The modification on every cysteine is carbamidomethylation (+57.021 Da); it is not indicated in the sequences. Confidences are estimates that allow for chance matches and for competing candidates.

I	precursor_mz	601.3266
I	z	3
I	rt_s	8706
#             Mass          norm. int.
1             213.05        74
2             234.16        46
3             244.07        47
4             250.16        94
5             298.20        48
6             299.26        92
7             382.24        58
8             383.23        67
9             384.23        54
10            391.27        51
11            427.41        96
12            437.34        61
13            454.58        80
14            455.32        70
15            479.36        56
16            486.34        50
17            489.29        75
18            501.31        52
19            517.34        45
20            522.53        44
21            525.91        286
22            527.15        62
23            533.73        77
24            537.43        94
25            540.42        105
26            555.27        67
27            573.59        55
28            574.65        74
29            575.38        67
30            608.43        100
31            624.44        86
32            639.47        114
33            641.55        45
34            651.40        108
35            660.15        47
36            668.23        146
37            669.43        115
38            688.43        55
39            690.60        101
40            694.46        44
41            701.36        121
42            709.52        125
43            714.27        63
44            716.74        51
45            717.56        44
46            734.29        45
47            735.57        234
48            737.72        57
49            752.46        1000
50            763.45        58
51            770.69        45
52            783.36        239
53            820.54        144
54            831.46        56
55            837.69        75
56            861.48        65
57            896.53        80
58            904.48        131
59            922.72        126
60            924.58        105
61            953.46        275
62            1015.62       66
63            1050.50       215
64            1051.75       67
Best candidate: KGLKPDIPGLDQFMDK (secure)
Chemical formula: C81H132N20O24S | Calculated monoisotopic mass: 1800.9444 Da | Precursor error: +7.5 ppm | Matched intensity: 47% | Bonds covered: 10 of 15 | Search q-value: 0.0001 | Stretches of unproven order: G2-L3, P5-D6, F13-K16
Fragment ions: 540.42 y(4), 668.23 y(5), 783.36 y(6), 896.53 y(7), 953.46 y(8), 1050.50 y(9), 525.91 y(9)²⁺, 688.43 y(12)²⁺, 837.69 y(15)²⁺, 299.26 b(3), 427.41 b(4), 639.47 b(6), 651.40 y(5)-NH3, 735.57 b(7)-NH3, 752.46 b(7) or y(13)²⁺

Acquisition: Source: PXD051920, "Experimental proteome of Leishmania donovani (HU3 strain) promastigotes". Sample organism: Leishmania donovani. Deep proteome profiling of Leishmania donovani HU3 promastigotes used for proteogenomic re-annotation of the genome, including new protein-coding genes, N-terminal extensions and post-translational modifications. A single cultured sample was digested by different procedures (S-Trap or in-gel, trypsin or chymotrypsin) and analysed by LC-MS/MS; there are no experimental groups. Proteolytic enzyme: trypsin. The measurements were made on LTQ Orbitrap Velos. Fragments were measured at unit resolution, so match them within 0.5 m/z.